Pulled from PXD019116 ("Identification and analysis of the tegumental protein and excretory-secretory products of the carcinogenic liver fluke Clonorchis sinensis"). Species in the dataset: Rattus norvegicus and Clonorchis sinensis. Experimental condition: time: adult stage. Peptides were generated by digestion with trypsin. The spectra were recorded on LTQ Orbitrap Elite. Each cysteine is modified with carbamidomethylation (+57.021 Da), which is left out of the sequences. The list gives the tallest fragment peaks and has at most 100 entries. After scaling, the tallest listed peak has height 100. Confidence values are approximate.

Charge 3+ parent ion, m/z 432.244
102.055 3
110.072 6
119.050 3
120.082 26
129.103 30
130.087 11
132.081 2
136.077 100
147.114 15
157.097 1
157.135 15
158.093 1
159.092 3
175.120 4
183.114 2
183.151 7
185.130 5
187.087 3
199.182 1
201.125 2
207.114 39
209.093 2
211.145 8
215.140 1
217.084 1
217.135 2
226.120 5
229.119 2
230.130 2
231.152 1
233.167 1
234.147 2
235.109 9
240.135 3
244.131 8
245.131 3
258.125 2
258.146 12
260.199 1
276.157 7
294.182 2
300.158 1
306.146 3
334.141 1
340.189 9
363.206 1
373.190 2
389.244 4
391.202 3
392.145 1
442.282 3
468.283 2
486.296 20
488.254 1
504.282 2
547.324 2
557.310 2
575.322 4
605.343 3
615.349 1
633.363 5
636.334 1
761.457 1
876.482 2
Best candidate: AYALDKFPLEK
Est. probability: 0.99
Modified residues: none; Calculated mass: 1293.6969 Da; Intensity explained: 83%; Bonds covered: 9 of 10; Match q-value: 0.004; Protein's organism: Clonorchis sinensis; Cleavage: one end was not made by the enzyme
Peaks accounted for: {"y_1 +K": 147.114, "y_2 +E": 276.157, "y_3 +L": 389.244, "y_4 +P": 486.296, "y_5 +F": 633.363, "y_6 +K": 761.457, "y_7 +D": 876.482, "b_2 +AY": 235.109, "b_3 +A": 306.146, "y_1-H2O": 129.103, "y_1-NH3": 130.087, "y_2-H2O": 258.146, "y_4-H2O": 468.283, "y_5-H2O": 615.349, "a_2": 207.114, "AL-CO internal": 157.135, "PL-CO internal": 183.151, "AL internal": 185.130, "LD-CO internal": 201.125, "PL internal": 211.145, "FP-CO internal": 217.135, "LD internal": 229.119, "DK internal": 244.131, "FP internal": 245.131, "ALD internal": 300.158, "PLE internal": 340.189, "DKF internal": 391.202, "DKFP internal": 488.254, "LDKF internal": 504.282, "Imm-E": 102.055, "Imm-F": 120.082, "Imm-Y": 136.077}